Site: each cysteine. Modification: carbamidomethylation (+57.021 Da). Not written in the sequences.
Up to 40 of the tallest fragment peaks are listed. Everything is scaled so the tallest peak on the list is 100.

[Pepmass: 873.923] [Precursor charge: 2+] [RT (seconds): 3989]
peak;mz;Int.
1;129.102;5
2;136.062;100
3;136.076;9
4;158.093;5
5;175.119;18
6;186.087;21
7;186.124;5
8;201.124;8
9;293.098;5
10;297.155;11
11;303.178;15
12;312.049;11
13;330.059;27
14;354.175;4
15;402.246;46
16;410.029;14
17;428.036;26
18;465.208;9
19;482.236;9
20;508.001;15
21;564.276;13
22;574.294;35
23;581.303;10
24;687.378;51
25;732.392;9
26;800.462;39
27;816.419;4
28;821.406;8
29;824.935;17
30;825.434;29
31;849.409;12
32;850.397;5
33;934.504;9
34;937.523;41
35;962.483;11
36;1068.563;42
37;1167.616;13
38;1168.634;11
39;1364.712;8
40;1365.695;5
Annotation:
175.119	y1 +R
303.178	y3 +AG
402.246	y4 +V
574.294	y6 +GD
687.378	y7 +I
800.462	y8 +I
937.523	y9 +H
1068.563	y10 +M
186.087	b2 +AN
1364.712	y13-H3PO4
732.392	y14-H3PO4++
354.175	b4-H3PO4
482.236	b5-H3PO4
581.303	b6-H3PO4
849.409	b8-H3PO4
962.483	b9-H3PO4
158.093	a2
824.935	parent-H3PO4++
825.434	parent-H3PO4++ 13C
Peptide call: ANVS[+79.9663]QVMHIIGDVAGR
How sure: almost certain, 99%
Other possibilities: none in contention
PTMs: phosphorylation on S4; Molecular formula: C70H120N23O25PS; Intensity explained: 57%; Bonds covered: 9 of 15; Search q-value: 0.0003; Neutral mass: 1745.831 Da; Residues whose order the peaks leave open: A1-N2, V3-V6, G11-D12, A14-G15

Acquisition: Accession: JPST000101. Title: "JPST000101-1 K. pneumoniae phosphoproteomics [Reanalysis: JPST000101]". The sample was sourced from Klebsiella pneumoniae. The sample: extract: phosphopeptide enrichment. The peptides result from digestion with trypsin. The instrument used was TripleTOF 5600.